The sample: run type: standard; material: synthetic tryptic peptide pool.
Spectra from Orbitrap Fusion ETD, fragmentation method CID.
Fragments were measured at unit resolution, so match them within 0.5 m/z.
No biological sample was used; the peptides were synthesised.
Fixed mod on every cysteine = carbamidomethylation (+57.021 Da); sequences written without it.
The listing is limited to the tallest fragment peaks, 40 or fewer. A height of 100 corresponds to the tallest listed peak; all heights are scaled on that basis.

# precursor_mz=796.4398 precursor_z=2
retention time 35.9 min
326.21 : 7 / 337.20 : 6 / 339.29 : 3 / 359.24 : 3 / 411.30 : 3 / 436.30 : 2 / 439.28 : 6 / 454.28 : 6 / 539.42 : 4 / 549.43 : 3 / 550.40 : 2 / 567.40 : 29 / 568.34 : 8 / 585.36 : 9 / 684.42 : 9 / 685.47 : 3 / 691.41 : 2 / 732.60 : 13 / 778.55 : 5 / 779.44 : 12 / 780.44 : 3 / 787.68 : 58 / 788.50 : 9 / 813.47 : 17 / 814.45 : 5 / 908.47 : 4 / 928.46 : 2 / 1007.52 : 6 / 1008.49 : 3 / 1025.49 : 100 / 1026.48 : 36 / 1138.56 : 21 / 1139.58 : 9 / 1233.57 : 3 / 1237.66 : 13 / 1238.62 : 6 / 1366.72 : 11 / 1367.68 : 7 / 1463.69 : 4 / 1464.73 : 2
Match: KPEVLPDEVPEALR
Confidence: 0.99
Other candidates: none close
Modifications: none; Theoretical neutral mass: 1590.8617 Da; Matched intensity: 88%; Bonds covered: 10 of 13; Residues whose order the peaks leave open: P10-E11, A12-R14
Identified fragments:
* 337.20 = b3-H2O
* 359.24 = y3
* 436.30 = b4-H2O
* 454.28 = b4
* 539.42 = a5
* 549.43 = b5-H2O
* 567.40 = b5
* 585.36 = y5
* 684.42 = y6
* 685.47 = y6 M+1
* 732.60 = y13^2+
* 779.44 = b7
* 780.44 = b7 M+1
* 787.68 = precursor-H2O^2+
* 813.47 = y7
* 814.45 = y7 M+1
* 908.47 = b8
* 928.46 = y8
* 1025.49 = y9
* 1026.48 = y9 M+1
* 1138.56 = y10
* 1139.58 = y10 M+1
* 1233.57 = b11
* 1237.66 = y11
* 1238.62 = y11 M+1
* 1366.72 = y12
* 1367.68 = y12 M+1
* 1463.69 = y13
* 1464.73 = y13 M+1